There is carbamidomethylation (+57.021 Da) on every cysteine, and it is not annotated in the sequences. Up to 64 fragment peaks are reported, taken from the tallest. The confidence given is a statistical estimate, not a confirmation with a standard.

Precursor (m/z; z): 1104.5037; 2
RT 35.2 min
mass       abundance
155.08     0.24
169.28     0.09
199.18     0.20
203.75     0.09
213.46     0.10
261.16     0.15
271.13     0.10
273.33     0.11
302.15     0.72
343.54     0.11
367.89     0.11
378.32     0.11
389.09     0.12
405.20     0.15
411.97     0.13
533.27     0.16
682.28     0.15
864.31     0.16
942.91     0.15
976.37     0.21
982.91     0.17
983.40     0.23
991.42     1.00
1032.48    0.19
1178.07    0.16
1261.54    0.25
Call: IIPGFMCQGGDFTNHNGTGGK
Confidence in the match: probable
Calculated mass: 2206.9888 Da
Precursor mass error: +1.8 ppm
Intensity explained: 60%
Order not fixed by the main ion series: G4-Q8, G9-D11, F12-H15, N16-T18, G19-K21
Peak labels: 155.08 is internal PG, 199.18 is a(2)+, 261.16 is y(3)+, 302.15 is internal PGF, 533.27 is y(6)+, 942.91 is y(18)++, 982.91 is y(19)-NH3++, 991.42 is y(19)++, 1032.48 is y(10)+, 1261.54 is y(13)+

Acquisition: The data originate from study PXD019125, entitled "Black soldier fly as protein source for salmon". The biological material was derived from Salmo salar. Conditions of this sample: material: skin mucus; time: 7 weeks of feeding. Protease used: trypsin. The mass spectrometer used was Q Exactive, with HCD as the fragmentation method.